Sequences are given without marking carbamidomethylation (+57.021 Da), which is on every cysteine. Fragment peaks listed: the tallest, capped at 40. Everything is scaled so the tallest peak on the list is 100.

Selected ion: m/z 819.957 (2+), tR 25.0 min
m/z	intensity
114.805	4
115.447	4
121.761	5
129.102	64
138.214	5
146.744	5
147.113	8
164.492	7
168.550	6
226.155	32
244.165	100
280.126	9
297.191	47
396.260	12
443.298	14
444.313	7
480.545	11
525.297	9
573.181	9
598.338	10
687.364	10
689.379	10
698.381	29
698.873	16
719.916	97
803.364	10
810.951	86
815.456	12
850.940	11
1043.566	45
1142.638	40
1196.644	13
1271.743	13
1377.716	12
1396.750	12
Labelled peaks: {"y2": 244.165, "y13^2+": 719.916, "prec-H2O^2+": 810.951, "y1-H2O": 129.102, "internal PAK": 297.191, "y9": 1043.566, "y10": 1142.638, "y2-H2O": 226.155, "b13^2+": 698.381, "y4": 443.298, "internal PAKV": 396.260, "y7": 815.456, "b13-H2O": 1377.716, "b13-H2O^2+": 689.379, "y6": 687.364, "b3-H2O": 280.126, "y1": 147.113}
Proposed peptide: EAPAKVEVKEDAKPK
Certainty: 99%
Intensity explained: 80%
Backbone bonds with an ion: 8 of 14
From protein: Neurofilament heavy polypeptide (NEFH, P12036)
Position in protein: 909-923
Species: Homo sapiens
Neutral mass: 1637.899 Da
Order not fixed by the main ion series: E1-A2, P3-K5, E7-V8, E10-D11, A12-K13

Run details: The biological material was derived from Homo sapiens. Proteolysis was carried out with trypsin. Fragmented by HCD.